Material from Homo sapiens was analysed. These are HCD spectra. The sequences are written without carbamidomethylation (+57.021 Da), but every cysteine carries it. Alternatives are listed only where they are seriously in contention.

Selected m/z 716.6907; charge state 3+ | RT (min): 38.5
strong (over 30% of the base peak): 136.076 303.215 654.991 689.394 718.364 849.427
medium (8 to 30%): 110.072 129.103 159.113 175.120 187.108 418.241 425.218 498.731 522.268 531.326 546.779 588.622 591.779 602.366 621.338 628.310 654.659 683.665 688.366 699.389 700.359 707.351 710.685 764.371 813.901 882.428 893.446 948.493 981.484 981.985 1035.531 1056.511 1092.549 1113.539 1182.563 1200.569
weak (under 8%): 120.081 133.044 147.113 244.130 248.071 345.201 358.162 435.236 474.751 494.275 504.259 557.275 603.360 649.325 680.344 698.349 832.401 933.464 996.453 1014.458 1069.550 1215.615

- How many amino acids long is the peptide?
  It contains 21 residues.

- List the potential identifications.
  VSPTHVGSGAYGSVCSAIDKR
Reliability: 99%

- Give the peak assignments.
  y2: 303.215
y7: 849.427
y6: 689.394
y19 3+ iso1: 654.991
imm(Y): 136.076
y15 2+: 764.371
y19 3+: 654.659
y10: 1092.549
y16 2+: 813.901
b10: 893.446
y1: 175.120
y8: 948.493
y19 2+ iso1: 981.985
b2: 187.108
y5: 602.366
b13-H2O: 1182.563
b5: 522.268
y7 2+: 425.218
a2: 159.113
y17 2+: 882.428
y9: 1035.531
y19 2+: 981.484
b6: 621.338
y4: 531.326
y10 2+: 546.779
y20 3+: 683.665
y3: 418.241
b12: 1113.539
b13: 1200.569
y11 2+: 628.310
b11: 1056.511
imm(H): 110.072
b13-H2O 2+: 591.779
parent-H2O 3+: 710.685
y8 2+: 474.751
int. DK: 244.130
imm(C(cam)): 133.044
a5: 494.275
y6 2+: 345.201
b5-H2O: 504.259
int. PTHV: 435.236
y7-NH3: 832.401
int. CS: 248.071
b12 2+: 557.275